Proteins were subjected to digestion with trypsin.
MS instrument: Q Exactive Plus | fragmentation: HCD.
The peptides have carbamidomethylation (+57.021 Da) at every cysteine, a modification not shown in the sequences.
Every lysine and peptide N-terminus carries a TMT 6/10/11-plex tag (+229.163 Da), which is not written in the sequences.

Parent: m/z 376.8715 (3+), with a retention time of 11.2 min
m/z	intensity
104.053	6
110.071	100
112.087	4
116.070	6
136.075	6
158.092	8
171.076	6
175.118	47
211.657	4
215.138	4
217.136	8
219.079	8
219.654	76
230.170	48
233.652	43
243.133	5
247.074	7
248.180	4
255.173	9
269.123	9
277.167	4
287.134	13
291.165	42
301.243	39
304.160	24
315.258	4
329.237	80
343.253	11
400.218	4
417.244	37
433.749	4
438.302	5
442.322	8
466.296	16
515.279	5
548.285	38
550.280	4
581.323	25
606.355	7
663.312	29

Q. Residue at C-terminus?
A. Arginine (R).

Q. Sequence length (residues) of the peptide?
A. It has 7 residues.

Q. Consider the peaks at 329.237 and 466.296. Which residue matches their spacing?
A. The residue matching the gap of 137.059 is histidine (H), residue mass 137.059.

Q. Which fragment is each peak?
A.
ion	m/z
immonium M	104.05
immonium H	110.07
immonium R-NH3	112.09
y1-NH3	158.09
y1	175.12
int IQ(deam)-CO	215.14
int DM-CO	219.08
whole tag	230.17
b2++	233.65
int IQ(deam)	243.13
int DM	247.07
y2-NH3	287.13
b3++	291.17
a1	301.24
y2	304.16
b1	329.24
y3-NH3	400.22
y3	417.24
a2	438.30
b2	466.30
y4	548.29
b3	581.32
y5	663.31

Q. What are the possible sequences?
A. VHDMIQ(deam)R
ID confidence: 99%

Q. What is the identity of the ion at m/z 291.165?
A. That's b3++ at m/z 291.165, in other words the first 3 residues (VHD), charge 2+.

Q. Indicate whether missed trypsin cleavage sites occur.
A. No missed cleavages.

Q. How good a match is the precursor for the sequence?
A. Compared with the calculated m/z (376.8726), the error amounts to -3.0 ppm.